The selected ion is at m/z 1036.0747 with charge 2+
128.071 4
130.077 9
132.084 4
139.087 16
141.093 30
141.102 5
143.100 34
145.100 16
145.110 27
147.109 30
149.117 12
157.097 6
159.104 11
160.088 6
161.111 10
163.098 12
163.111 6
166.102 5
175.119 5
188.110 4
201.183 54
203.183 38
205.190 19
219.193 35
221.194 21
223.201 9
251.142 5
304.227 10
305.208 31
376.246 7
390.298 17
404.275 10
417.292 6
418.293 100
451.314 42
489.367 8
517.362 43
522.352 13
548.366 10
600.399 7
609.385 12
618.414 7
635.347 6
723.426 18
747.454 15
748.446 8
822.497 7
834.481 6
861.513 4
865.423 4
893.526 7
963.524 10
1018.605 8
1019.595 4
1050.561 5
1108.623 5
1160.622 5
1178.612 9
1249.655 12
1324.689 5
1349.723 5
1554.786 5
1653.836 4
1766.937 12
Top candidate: [iTRAQ8plex]-LVTESESQAVNSAK[iTRAQ8plex] (0.99)
Elemental formula: C74[13C]14H151N23[15N]2O31
Monoisotopic mass: 2070.1418 Da
Share of listed intensity explained: 43%
Cleavages seen: 13 of 13
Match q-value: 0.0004
Protein match: Flagellar assembly protein H (MAE_06750, B0JPI6)
Protein positions: 146-159
Taxon: Microcystis aeruginosa
Measured neutral mass: 2070.135 Da
Marked peaks: 305.208: cleaved tag; 390.298: a1; 418.293: b1; 451.314: y1; 489.367: a2; 517.362: b2; 522.352: y2; 600.399: b3-H2O; 609.385: y3; 618.414: b3; 723.426: y4; 747.454: b4; 822.497: y5; 834.481: b5; 893.526: y6; 963.524: b6; 1050.561: b7; 1108.623: y8; 1160.622: b8-H2O; 1178.612: b8; 1249.655: b9; 1324.689: y10; 1554.786: y12; 1653.836: y13

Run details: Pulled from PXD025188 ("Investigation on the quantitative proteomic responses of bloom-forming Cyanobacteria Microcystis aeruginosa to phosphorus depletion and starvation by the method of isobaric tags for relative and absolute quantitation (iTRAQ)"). The sample was taken from Microcystis aeruginosa. The sample: strain: FACHB-905; material: cells; medium: BG-11 with varied phosphorus; time: 7 days; mixed conditions: phosphorus 5.4 mg/L (2 replicates), 0.054 mg/L (3 replicates), 0 mg/L (3 replicates); fraction: SCX fraction 5. Peptides were generated by digestion with trypsin. Acquisition details: instrument Q Exactive HF, fragmentation HCD.